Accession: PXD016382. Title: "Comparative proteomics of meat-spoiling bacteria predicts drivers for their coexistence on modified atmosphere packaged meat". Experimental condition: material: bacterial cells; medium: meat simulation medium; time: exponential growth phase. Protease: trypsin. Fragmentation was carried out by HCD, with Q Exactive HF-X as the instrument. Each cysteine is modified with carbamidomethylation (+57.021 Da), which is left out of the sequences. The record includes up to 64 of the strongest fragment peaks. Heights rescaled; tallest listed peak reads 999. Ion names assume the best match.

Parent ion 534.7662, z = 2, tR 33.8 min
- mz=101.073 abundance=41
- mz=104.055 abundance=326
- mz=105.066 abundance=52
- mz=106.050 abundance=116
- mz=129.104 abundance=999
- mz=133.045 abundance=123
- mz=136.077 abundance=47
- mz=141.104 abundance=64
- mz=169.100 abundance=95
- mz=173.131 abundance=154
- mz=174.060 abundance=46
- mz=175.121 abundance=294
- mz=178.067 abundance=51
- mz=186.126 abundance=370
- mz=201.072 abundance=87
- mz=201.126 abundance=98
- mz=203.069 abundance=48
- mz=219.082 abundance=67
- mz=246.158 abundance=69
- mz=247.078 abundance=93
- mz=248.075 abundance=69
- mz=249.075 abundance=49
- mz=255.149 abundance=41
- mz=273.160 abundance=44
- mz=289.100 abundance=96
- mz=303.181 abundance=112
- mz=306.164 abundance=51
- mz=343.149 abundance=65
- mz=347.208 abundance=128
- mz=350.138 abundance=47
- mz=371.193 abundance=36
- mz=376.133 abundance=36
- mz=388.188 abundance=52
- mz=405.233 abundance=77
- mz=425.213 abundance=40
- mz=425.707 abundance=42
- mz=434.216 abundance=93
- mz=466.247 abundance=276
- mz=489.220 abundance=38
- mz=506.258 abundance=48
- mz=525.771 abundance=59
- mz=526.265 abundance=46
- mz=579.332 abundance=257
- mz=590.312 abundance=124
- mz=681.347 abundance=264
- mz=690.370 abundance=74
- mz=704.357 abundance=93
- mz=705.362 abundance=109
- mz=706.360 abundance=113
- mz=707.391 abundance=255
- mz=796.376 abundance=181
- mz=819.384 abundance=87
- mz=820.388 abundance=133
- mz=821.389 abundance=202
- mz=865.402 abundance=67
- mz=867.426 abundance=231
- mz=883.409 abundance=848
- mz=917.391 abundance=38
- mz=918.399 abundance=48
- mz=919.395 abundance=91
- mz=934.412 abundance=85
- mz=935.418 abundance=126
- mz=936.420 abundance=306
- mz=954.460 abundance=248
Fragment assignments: 175.121 (y1 +R), 306.164 (y2 +M), 405.233 (y3 +V), 681.347 (y5 +FE), 796.376 (y6 +D), 883.409 (y7 +S), 506.258 (y8 2+ +K), 186.126 (b2 +GK), 273.160 (b3 +S), 388.188 (b4 +D), 865.402 (y7-H2O), 169.100 (b2-NH3), 255.149 (b3-H2O), 350.138 (int. SDF), 104.055 (Imm-M)
Peptide: GKSDFEVMR
Probability: 99%
Modifications: none; Formula: C45H73N13O15S; Precursor error: +10.2 ppm; Matched intensity: 32%; Organism: Carnobacterium maltaromaticum; Order taken from the database: F5-E6
Looks chimeric with: LSCQLYQR, 2+, precursor 534.27. Ions: 201.126 (b2), 303.181 (y2), 466.247 (y3), 489.220 (b4), 579.332 (y4), 707.391 (y5), 867.426 (y6), 954.460 (y7)